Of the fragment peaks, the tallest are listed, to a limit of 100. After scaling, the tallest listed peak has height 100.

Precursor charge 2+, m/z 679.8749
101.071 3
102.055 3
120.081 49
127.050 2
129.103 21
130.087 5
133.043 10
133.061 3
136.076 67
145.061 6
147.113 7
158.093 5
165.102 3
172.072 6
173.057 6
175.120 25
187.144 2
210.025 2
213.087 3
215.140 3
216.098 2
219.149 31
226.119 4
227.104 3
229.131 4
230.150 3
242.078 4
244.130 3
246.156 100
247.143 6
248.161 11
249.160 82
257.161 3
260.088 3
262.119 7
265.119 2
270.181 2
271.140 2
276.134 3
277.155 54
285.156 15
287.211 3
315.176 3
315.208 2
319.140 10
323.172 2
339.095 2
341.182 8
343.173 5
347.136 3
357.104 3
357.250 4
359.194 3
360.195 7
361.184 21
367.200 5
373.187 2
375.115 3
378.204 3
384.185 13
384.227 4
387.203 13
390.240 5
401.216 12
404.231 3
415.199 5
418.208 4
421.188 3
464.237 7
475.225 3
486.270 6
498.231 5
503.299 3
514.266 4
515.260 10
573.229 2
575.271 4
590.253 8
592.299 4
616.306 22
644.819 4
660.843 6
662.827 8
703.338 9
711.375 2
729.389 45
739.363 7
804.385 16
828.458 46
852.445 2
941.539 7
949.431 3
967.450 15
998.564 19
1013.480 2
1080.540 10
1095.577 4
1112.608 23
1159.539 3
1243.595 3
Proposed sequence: VFNGLVLTNPER
Conf.: secure
Alternatives: none close
Modifications: none
Molecular formula: C61H99N17O18
Precursor mass error: -0.1 ppm
Share of listed intensity explained: 38%
Protein: Dynein axonemal heavy chain 10 (DNAH10, Q8IVF4)
Location: 2662-2673
Protein's organism: Homo sapiens
Measured neutral mass: 1357.735 Da
Peak identities: 175.120 -> y1, 401.216 -> y3, 515.260 -> y4, 616.306 -> y5, 729.389 -> y6, 828.458 -> y7, 941.539 -> y8, 998.564 -> y9, 1112.608 -> y10, 247.143 -> b2, 361.184 -> b3, 418.208 -> b4, 158.093 -> y1-NH3, 384.185 -> y3-NH3, 498.231 -> y4-NH3, 711.375 -> y6-H2O, 1095.577 -> y10-NH3, 229.131 -> b2-H2O, 343.173 -> b3-H2O, 514.266 -> b5-NH3, 219.149 -> a2, 270.181 -> int(GLV), 285.156 -> int(NGL), 319.140 -> int(FNG), 384.227 -> int(NGLV), 102.055 -> imm(E), 120.081 -> imm(F)

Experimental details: Source species: Homo sapiens. Experimental condition: material: ejaculated spermatozoa. The proteins underwent trypsin digestion. Fragmentation = HCD.